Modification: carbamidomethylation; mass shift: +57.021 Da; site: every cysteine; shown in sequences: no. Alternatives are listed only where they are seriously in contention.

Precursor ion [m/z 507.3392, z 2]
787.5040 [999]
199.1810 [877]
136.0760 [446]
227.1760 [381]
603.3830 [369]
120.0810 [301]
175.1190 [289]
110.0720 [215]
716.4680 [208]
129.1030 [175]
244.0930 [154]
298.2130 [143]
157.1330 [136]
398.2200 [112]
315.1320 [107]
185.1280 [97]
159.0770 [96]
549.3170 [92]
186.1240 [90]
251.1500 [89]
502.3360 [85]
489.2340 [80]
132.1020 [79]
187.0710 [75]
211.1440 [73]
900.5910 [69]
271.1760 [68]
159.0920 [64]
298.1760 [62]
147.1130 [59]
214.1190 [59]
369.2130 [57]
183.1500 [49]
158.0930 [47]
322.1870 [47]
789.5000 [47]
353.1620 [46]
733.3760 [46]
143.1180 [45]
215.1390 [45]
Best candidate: LIAITTILR (99%)
Modifications: none
Precursor mass error: -0.6 ppm
Intensity explained: 58%
Protein: Arid/bright domain-containing protein (NCU05891, Q7S517)
Taxon: Neurospora crassa
Peak labels:
* 787.5040 = y7
* 199.1810 = a2
* 227.1760 = b2
* 603.3830 = y5
* 175.1190 = y1
* 716.4680 = y6
* 298.2130 = b3
* 157.1330 = int(IA-CO)
* 185.1280 = int(IA)
* 502.3360 = y4
* 900.5910 = y8
* 271.1760 = y2-NH3
* 158.0930 = y1-NH3
* 215.1390 = int(IT)

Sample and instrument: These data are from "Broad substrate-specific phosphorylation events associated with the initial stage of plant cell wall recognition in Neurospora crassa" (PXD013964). Source organism: Neurospora crassa. Experimental condition: strain: FGSC 2489; genotype: wild type; medium: Vogel's salts, pre-grown on 2% sucrose; treatment: D-galacturonic acid + L-rhamnose; dose: 1 mM each; time: 2 minute. The proteins underwent trypsin digestion. Instrument: Q Exactive.